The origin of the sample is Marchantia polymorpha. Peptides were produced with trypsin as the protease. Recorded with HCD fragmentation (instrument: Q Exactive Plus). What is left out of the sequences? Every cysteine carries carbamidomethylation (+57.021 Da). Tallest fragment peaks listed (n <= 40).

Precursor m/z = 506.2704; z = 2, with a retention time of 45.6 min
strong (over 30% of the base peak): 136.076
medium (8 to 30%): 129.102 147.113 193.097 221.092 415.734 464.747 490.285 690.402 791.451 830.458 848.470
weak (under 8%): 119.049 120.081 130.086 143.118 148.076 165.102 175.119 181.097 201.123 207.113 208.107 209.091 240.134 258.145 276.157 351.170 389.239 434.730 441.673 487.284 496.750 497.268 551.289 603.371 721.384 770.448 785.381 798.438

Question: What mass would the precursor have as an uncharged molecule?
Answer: 1010.526 Da, found by subtracting 1.00728 from the m/z and multiplying the difference by 2.

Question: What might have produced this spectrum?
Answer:
  YGTSLTIEK | high

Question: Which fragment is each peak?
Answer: y_1 (147.113), y_2 (276.157), y_3 (389.239), y_4 (490.285), y_5 (603.371), y_6 (690.402), y_7 (791.451), y_8 (848.470), b_2 (221.092), y_1-H2O (129.102), y_1-NH3 (130.086), y_2-H2O (258.145), y_8-H2O (830.458), y_8-H2O++ (415.734), a_2 (193.097), precursor-H2O++ (497.268), internal-SL (201.123), immonium Y (136.076)

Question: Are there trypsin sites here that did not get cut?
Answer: Count: 0.

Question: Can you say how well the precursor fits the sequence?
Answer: Theoretical m/z = 506.2715, thus error = -2.2 ppm.

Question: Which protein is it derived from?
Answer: Nitrate reductase (AXG93_3217s1190, A0A176VXJ2), residues 428 to 436.

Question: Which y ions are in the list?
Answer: y1, y2, y3, y4, y5, y6, y7 and y8.